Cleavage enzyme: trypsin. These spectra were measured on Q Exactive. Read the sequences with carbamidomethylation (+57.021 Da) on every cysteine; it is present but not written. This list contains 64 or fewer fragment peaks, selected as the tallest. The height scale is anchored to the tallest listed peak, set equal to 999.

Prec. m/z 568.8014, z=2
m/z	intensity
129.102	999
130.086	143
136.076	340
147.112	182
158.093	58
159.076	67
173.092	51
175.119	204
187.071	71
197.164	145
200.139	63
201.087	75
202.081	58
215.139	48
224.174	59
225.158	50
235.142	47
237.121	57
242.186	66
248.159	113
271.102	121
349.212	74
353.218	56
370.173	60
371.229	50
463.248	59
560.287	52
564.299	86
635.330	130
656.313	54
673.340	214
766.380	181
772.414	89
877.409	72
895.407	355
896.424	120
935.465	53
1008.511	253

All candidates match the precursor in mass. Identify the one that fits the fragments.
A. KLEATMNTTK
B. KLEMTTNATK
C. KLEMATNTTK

Answer: C, KLEMATNTTK. In terms of matched b and y ions, the counts are 9 for A, 8 for B and 11 for C.

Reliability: high
Matched peaks:
| m/z | ion |
|---|---|
| 129.102 | y1-18 |
| 130.086 | y1-17 |
| 147.112 | y1 |
| 224.174 | b2-18 |
| 225.158 | b2-17 |
| 242.186 | b2 |
| 248.159 | y2 |
| 349.212 | y3 |
| 353.218 | b3-18 |
| 371.229 | b3 |
| 463.248 | y4 |
| 560.287 | prec-17^2 |
| 564.299 | y5 |
| 635.330 | y6 |
| 766.380 | y7 |
| 877.409 | y8-18 |
| 895.407 | y8 |
| 1008.511 | y9 |